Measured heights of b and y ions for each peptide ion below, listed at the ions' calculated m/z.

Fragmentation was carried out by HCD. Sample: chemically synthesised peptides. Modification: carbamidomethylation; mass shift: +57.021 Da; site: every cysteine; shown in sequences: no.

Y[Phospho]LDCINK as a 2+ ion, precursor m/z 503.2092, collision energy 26
[147.113,130] [y1]
[261.156,250] [y2]
[357.121,220] [b2]
[374.240,90] [y3]
[381.694,30] [y6^2]
[472.148,50] [b3]
[534.270,200] [y4]
[632.179,60] [b4]
[649.297,1000] [y5]
[745.263,30] [b5]
[762.381,140] [y6]
[859.306,20] [b6]

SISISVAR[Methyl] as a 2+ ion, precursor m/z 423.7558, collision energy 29
[189.135,50] [y1]
[201.123,190] [b2]
[260.172,20] [y2]
[288.155,70] [b3]
[359.240,30] [y3]
[446.272,310] [y4]
[559.356,120] [y5]
[646.388,1000] [y6]

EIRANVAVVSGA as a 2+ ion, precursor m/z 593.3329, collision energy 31
[147.076,170] [y2]
[234.108,380] [y3]
[333.177,130] [y4]
[342.195,90] [b6^2]
[377.714,240] [b7^2]
[399.235,20] [b3]
[427.248,130] [b8^2]
[432.245,10] [y5]
[476.782,20] [b9^2]
[520.298,20] [b10^2]
[584.315,50] [b5]
[683.383,120] [b6]
[754.421,570] [b7]
[853.489,1000] [b8]
[952.557,440] [b9]
[1039.589,60] [b10]

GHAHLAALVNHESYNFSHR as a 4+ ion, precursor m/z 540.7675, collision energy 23
[175.119,129] [y1]
[195.088,387] [b2]
[200.109,81] [y3^2]
[258.638,436] [b5^2]
[266.125,161] [b3]
[273.643,177] [y4^2]
[294.156,823] [b6^2]
[312.178,177] [y2]
[329.675,468] [b7^2]
[330.664,129] [y5^2]
[374.537,113] [b11^3]
[386.217,403] [b8^2]
[399.210,709] [y3]
[403.184,452] [b4]
[417.551,564] [b12^3]
[430.859,48] [y10^3]
[435.751,258] [b9^2]
[446.562,145] [b13^3]
[455.712,65] [y7^2]
[463.881,97] [y11^3]
[492.772,97] [b10^2]
[501.576,194] [y12^3]
[516.268,177] [b5]
[520.233,194] [y8^2]
[525.255,161] [y13^3]
[538.931,516] [b15^3]
[546.278,468] [y4]
[548.934,177] [y14^3]
[561.302,129] [b11^2]
[586.629,194] [y15^3]
[587.305,145] [b6]
[587.953,48] [b16^3]
[588.763,210] [y9^2]
[625.823,81] [b12^2]
[632.315,371] [y16^3]
[645.784,516] [y10^2]
[655.994,742] [y17^3]
[658.342,306] [b7]
[660.321,387] [y5]
[662.650,97] [b18^3]
[669.339,371] [b13^2]
[695.318,742] [y11^2]
[750.871,371] [b14^2]
[751.860,484] [y12^2]
[771.426,194] [b8]
[787.379,1000] [y13^2]
[807.892,791] [b15^2]
[822.898,355] [y14^2]
[823.385,532] [y6]
[879.440,65] [y15^2]
[881.426,97] [b16^2]
[910.417,242] [y7]
[1039.459,65] [y8]

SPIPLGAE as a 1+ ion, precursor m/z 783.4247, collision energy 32
[148.060,40] [y1]
[185.092,70] [b2]
[219.098,20] [y2]
[276.119,60] [y3]
[298.176,100] [b3]
[389.203,70] [y4]
[395.229,70] [b4]
[486.256,1000] [y5]
[508.313,30] [b5]
[565.334,20] [b6]
[599.340,40] [y6]
[636.372,40] [b7]

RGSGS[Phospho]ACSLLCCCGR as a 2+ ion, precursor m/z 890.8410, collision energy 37
[175.119,950] [y1]
[214.130,370] [b2]
[232.140,210] [y2]
[301.162,200] [b3]
[358.183,190] [b4]
[392.171,220] [y3]
[552.202,320] [y4]
[712.232,730] [y5]
[825.316,1000] [y6]
[938.401,410] [y7]
[1025.432,580] [y8]
[1185.463,370] [y9]
[1256.500,700] [y10]

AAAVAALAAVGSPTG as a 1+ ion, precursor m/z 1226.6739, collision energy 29
[214.119,20] [b3]
[274.140,120] [y3]
[313.187,90] [b4]
[361.172,20] [y4]
[384.224,190] [b5]
[418.193,20] [y5]
[455.261,390] [b6]
[517.262,40] [y6]
[568.345,680] [b7]
[588.299,60] [y7]
[639.382,1000] [b8]
[659.336,40] [y8]
[710.420,890] [b9]
[772.420,10] [y9]
[809.488,220] [b10]
[866.509,100] [b11]
[953.541,40] [b12]

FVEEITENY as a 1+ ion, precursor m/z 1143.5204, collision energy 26
[182.081,10] [y1]
[247.144,170] [b2]
[296.124,120] [y2]
[376.187,200] [b3]
[425.167,50] [y3]
[505.229,1000] [b4]
[526.214,130] [y4]
[618.313,480] [b5]
[639.298,100] [y5]
[719.361,280] [b6]
[768.341,40] [y6]
[848.404,180] [b7]
[897.384,40] [y7]
[962.447,140] [b8]